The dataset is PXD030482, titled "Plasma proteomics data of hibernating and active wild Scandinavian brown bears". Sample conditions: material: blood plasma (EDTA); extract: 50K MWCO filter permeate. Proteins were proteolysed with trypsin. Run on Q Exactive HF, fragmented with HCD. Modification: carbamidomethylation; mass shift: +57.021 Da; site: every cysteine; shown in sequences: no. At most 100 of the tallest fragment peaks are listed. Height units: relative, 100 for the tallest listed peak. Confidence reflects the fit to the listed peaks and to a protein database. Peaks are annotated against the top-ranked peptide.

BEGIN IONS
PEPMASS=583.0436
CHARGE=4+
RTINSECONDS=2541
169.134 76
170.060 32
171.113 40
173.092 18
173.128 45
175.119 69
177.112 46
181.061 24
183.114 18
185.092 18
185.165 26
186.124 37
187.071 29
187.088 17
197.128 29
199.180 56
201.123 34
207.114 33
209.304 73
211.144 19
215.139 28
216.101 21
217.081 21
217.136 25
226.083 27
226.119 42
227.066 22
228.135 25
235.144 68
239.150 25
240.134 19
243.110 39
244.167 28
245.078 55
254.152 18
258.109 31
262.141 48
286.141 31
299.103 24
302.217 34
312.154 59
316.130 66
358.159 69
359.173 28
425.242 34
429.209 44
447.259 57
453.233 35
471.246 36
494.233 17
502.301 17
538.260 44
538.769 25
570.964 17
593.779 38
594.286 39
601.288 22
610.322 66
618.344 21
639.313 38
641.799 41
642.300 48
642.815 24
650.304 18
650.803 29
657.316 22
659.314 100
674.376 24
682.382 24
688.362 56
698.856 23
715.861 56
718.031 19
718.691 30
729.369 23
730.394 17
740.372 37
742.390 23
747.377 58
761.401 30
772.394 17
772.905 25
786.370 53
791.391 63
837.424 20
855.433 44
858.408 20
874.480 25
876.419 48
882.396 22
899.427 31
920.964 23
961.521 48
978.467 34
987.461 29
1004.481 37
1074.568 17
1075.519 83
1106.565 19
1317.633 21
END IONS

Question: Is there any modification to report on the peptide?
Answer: Negative.

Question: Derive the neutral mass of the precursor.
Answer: Applying (m/z − 1.00728) × 4 yields 2328.145 Da.

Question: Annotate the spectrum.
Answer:
217.081 → a2
227.066 → b2-H2O
245.078 → b2
262.141 → y2
358.159 → b3
359.173 → y9(3+)
447.259 → y4
453.233 → b4-H2O
471.246 → b4
494.233 → y8-NH3(2+)
538.260 → y9(2+)
593.779 → y10-NH3(2+)
594.286 → y10-NH3(2+) 13C
610.322 → y5
639.313 → b5-H2O
650.304 → y11-H2O(2+)
650.803 → y11-NH3(2+)
657.316 → b5
659.314 → y11(2+)
715.861 → y12(2+)
729.369 → y6-H2O
747.377 → y6
772.394 → y13(2+)
786.370 → b6
858.408 → y7-H2O
876.419 → y7
920.964 → y15-H2O(2+)
987.461 → y8-NH3
1004.481 → y8
1075.519 → y9
1317.633 → y11

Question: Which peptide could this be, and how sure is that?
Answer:
1. EDLIWELLNQAQEHYGKDK (near certain)

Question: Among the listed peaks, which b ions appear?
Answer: b2, b3, b4, b5 and b6.

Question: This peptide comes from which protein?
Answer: Serotransferrin (TF, A0A452RUE7, Ursus americanus), residues 285 to 303 (not unique: other genes encoding it, 2).

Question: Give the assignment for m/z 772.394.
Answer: That's y13(2+) at m/z 772.394, in other words the last 13 residues (LLNQAQEHYGKDK), charge 2+.

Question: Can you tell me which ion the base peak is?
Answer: The signal at m/z 659.314 corresponds to y11(2+), namely the last 11 residues (NQAQEHYGKDK), charge 2+.